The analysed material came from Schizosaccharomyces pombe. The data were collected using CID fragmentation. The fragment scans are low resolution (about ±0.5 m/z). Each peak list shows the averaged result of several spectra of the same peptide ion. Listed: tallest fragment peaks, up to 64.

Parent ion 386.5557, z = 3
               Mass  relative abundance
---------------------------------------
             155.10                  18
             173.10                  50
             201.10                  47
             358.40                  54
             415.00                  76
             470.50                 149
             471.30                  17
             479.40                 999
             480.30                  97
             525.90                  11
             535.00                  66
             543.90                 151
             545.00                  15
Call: AEEILERGLK (fairly confident, 90%)
PTMs: none; Elemental formula: C50H88N14O17; Calculated mass: 1156.6452 Da; Share of listed intensity explained: 91%; Residues the ladder does not order: L5-K10
Identified fragments: 173.10 a_2 | 201.10 b_2 | 358.40 y_6²⁺ | 415.00 y_7²⁺ | 470.50 y_8-H2O²⁺ | 479.40 y_8²⁺ | 535.00 y_9-H2O²⁺ | 543.90 y_9²⁺